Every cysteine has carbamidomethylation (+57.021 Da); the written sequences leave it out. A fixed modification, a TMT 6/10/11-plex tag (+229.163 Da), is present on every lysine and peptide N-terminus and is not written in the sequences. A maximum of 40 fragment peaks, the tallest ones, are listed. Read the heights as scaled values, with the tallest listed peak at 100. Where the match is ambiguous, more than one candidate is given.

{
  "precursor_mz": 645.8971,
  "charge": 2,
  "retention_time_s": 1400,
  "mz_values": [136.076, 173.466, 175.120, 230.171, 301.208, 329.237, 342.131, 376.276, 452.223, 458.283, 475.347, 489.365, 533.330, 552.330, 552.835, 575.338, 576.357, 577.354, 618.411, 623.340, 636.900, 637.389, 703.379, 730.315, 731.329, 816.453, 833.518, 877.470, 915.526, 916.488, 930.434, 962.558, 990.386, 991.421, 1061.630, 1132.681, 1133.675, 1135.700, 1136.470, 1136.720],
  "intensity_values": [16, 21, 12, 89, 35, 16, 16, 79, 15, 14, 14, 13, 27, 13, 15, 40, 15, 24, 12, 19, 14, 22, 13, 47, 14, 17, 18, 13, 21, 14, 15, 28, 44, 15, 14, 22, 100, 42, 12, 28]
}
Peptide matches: {"VEMNLVK": 0.95}
Formula: C52[13C]8H105N11[15N]2O15S
Theoretical neutral mass: 1289.7783 Da
Matched intensity: 33%
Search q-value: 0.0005
Taxon: Chlamydomonas reinhardtii
Order not fixed by the main ion series: M3-L5
Annotated peaks: intact tag at 230.171; b1+ at 329.237; y1+ at 376.276; b2+ at 458.283; y2+ at 475.347; parent-H2O++ at 636.900; parent-NH3++ at 637.389; b5+ at 816.453; y5+ at 833.518; b6+ at 915.526; y6+ at 962.558

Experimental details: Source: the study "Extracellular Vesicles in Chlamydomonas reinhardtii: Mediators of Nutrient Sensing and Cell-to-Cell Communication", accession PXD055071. The sample was prepared from Chlamydomonas reinhardtii. The sample: material: extracellular vesicles from culture medium. Proteins were proteolysed with trypsin. Instrument = Orbitrap Fusion; fragmentation = HCD.